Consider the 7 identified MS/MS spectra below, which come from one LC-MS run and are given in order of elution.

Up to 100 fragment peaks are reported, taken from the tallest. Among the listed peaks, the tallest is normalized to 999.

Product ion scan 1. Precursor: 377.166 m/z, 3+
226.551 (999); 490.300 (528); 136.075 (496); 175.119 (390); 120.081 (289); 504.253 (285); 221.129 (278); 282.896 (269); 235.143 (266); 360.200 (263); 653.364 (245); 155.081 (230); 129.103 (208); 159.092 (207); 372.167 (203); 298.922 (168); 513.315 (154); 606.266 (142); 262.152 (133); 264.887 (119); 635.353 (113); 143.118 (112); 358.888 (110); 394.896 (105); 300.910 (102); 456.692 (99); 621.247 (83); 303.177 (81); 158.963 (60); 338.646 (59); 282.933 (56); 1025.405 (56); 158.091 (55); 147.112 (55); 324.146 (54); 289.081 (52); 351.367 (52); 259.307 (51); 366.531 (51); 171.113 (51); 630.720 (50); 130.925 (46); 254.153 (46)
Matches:
#1 EAWHDMGQR - 0.99
Assignments: y1 = 175.119; y2 = 303.177; y3 = 360.200; y5 = 606.266; y6²⁺ = 372.167; y1-NH3 = 158.091; y7-NH3²⁺ = 456.692; b5-H2O = 621.247; Imm-W = 159.092

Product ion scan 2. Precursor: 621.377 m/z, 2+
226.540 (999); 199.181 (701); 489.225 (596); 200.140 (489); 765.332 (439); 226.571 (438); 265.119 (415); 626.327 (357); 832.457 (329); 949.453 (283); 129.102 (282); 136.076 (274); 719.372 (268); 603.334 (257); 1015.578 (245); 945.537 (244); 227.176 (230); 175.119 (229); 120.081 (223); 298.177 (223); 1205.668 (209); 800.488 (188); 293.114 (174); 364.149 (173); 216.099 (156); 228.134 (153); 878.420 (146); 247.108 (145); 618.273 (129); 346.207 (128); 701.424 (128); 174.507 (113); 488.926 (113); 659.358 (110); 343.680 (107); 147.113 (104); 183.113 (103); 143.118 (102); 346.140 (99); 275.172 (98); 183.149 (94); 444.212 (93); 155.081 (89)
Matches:
#1 LISQVELIAQK - 0.99
Assignments: y1 = 147.113; y2 = 275.172; y3 = 346.207; y6 = 701.424; y7 = 800.488; y9 = 1015.578; b2 = 227.176; y1-H2O = 129.102; a2 = 199.181
Probable co-eluting peptide: EYALFEPGC[Carbamidomethyl]R, charge 2, m/z 621.28; its peaks: y1 = 175.119; b2 = 293.114; b3 = 364.149; y4 = 489.225; y6 = 765.332; y7 = 878.420; y8 = 949.453

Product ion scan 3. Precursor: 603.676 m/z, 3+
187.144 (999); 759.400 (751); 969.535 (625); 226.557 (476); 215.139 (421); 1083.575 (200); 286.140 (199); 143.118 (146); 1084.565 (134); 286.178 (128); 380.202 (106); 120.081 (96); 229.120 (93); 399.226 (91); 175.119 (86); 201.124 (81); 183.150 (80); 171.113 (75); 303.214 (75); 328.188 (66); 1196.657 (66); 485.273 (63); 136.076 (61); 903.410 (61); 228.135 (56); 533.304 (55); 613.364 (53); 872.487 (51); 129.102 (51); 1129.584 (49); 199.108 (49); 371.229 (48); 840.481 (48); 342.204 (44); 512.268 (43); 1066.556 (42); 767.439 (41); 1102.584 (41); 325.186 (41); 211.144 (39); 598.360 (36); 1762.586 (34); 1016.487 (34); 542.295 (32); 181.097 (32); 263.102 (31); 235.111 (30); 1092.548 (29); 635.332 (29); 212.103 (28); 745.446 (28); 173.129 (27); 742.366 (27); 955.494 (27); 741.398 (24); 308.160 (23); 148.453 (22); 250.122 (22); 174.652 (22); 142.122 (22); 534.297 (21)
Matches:
#1 TLAVDLLNPLPETEKR - 0.99
Assignments: y1 = 175.119; y2 = 303.214; y4 = 533.304; y6 = 759.400; y6²⁺ = 380.202; y7 = 872.487; y8 = 969.535; y8²⁺ = 485.273; y9 = 1083.575; y9²⁺ = 542.295; y10 = 1196.657; b2 = 215.139; b3 = 286.178; b6 = 613.364; b8 = 840.481; y6-H2O = 741.398; y6-NH3 = 742.366; y9-NH3 = 1066.556; a2 = 187.144; internal AV-CO = 143.118; internal AV = 171.113; internal PL-CO = 183.150; internal DL-CO = 201.124; internal PL = 211.144; internal NP = 212.103; internal LN = 228.135; internal DL = 229.120; internal AVD = 286.140; internal LNP = 325.186; internal VDL = 328.188; internal DLL = 342.204; internal LAVD = 399.226

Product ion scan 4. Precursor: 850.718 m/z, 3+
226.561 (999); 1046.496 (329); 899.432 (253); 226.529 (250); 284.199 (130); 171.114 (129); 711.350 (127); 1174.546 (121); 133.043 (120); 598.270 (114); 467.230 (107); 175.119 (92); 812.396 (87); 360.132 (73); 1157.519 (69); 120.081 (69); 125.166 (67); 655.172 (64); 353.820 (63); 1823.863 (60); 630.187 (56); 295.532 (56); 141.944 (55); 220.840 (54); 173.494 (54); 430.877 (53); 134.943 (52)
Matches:
#1 VAIVGNGDC[Carbamidomethyl]ASTC[Carbamidomethyl]AQFSTLMYER - 0.90
Assignments: y1 = 175.119; y3 = 467.230; y4 = 598.270; y5 = 711.350; y6 = 812.396; y7 = 899.432; y8 = 1046.496; y9 = 1174.546; b2 = 171.114; b3 = 284.199; y9-NH3 = 1157.519; internal C[Carbamidomethyl]AQ = 360.132; Imm-F = 120.081; Imm-C(cam) = 133.043

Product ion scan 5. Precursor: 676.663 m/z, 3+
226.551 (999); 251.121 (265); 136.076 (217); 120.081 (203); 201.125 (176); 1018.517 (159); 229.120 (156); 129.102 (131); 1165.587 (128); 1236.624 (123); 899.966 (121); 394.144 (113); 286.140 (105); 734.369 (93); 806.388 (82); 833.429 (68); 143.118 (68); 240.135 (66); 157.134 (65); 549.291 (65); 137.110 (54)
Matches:
#1 MFDIADVAFGQVSDQEKK - 0.90
Assignments: y6 = 734.369; y7 = 833.429; y9 = 1018.517; y10 = 1165.587; y11 = 1236.624; b3 = 394.144; y1-H2O = 129.102; a2 = 251.121; internal ADV = 286.140; Imm-F = 120.081

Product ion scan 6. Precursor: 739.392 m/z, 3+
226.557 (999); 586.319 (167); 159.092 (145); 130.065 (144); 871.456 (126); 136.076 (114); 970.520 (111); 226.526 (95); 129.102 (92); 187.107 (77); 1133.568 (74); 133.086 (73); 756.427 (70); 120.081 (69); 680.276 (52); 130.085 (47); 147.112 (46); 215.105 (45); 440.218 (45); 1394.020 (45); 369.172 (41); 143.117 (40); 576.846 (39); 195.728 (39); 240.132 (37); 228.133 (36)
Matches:
#1 IKEDYALNWLVDGLPAAEAK - 0.90
Assignments: y1 = 147.112; y6 = 586.319; y8 = 756.427; y9 = 871.456; y10 = 970.520; b9 = 1133.568; y1-H2O = 129.102; y1-NH3 = 130.085; internal PAA = 240.132; internal PAAEA = 440.218; Imm-Y = 136.076; Imm-W = 159.092

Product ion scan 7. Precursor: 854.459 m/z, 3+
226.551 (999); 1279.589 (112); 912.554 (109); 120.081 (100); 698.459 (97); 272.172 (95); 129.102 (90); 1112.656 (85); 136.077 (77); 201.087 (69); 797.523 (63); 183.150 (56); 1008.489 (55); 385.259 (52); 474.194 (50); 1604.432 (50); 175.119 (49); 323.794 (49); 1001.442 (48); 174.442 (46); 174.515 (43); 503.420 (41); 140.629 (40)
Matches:
#1 ANIEHLQSDAAEVASLDVSLLLPR - 0.90
Assignments: y1 = 175.119; y2 = 272.172; y3 = 385.259; y6 = 698.459; y7 = 797.523; y8 = 912.554; y10 = 1112.656; b9 = 1008.489; b12 = 1279.589

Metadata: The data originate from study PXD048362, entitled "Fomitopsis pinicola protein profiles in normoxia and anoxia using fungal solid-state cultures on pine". The sample comes from Fomitopsis pinicola. Digest: trypsin. The spectra were recorded on Orbitrap Exploris 480.